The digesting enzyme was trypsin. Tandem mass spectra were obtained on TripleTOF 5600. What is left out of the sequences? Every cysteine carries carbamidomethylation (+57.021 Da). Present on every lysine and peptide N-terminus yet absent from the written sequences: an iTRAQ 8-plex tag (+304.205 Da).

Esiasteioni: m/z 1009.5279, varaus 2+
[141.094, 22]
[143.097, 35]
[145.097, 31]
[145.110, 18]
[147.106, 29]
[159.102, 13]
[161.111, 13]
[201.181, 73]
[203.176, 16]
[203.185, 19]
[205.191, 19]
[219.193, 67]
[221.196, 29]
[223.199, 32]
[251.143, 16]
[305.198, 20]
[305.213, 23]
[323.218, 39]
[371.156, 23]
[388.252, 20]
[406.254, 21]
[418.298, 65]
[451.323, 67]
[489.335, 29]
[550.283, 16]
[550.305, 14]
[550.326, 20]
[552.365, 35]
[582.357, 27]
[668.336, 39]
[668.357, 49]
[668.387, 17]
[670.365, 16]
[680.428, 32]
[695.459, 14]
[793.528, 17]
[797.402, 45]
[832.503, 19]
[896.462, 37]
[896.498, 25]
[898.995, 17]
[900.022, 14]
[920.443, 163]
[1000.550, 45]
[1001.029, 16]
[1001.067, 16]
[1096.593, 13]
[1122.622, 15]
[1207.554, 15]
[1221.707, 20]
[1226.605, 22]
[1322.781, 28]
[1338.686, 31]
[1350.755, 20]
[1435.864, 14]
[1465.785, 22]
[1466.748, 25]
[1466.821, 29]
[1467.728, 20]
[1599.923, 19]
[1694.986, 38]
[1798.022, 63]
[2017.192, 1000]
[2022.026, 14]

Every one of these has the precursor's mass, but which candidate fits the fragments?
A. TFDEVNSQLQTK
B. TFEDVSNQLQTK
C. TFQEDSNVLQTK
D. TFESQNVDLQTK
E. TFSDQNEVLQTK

TFDEVNSQLQTK, candidate A.

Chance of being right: 99%
Peak identities:
m/z 451.323: y1
m/z 668.357: b3
m/z 1000.550: parent-H2O^2+
m/z 797.402: b4
m/z 896.462: b5
m/z 552.365: y2
m/z 680.428: y3
m/z 1338.686: b9
m/z 1466.748: b10
m/z 305.213: cleaved tag
m/z 1465.785: y10
m/z 406.254: b1
m/z 1221.707: y8
m/z 1350.755: y9
m/z 1001.029: parent-NH3^2+
m/z 1122.622: y7